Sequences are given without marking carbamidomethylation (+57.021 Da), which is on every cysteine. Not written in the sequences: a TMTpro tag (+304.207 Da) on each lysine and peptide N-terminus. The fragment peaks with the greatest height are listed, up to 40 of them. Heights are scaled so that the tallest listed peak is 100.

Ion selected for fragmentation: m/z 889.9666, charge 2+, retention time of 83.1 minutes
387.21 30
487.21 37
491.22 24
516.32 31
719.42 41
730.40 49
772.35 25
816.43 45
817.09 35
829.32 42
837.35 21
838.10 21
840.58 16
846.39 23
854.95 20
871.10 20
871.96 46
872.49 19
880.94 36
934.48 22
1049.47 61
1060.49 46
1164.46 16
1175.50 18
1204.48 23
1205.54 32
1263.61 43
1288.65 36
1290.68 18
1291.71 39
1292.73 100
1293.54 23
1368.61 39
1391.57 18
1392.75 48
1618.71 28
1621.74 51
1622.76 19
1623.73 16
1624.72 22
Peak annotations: 387.21 is y3 | 487.21 is y9²⁺ | 491.22 is b1 | 516.32 is y4 | 719.42 is b3 | 730.40 is y6 | 846.39 is b5-NH3 | 880.94 is prec-H2O²⁺ | 934.48 is b6 | 1049.47 is b7 | 1060.49 is y10 | 1175.50 is y11 | 1263.61 is b9 | 1288.65 is y12 | 1392.75 is b10
ID: WIDSGADVDEVLR [99%]
Chemical formula: C72[13C]7H124N18[15N]2O26 | Precursor mass error: +0.9 ppm | Explained intensity: 42% | Cleavages seen: 8 of 12 | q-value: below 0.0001 | Protein match: CBS domain-containing protein (KY5_1907c, A0A291Q607) | Species: Streptomyces formicae | Precursor neutral mass: 1777.919 Da

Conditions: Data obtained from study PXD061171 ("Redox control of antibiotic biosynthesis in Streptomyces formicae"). The sample derives from Streptomyces formicae. Experimental condition: material: whole-cell biomass; medium: SFM agar; time: 5 days growth. The enzyme used for digestion was trypsin. Instrument used: Orbitrap Eclipse. Fragmentation used: CID. Low-resolution MS/MS; allow 0.5 m/z on fragment masses.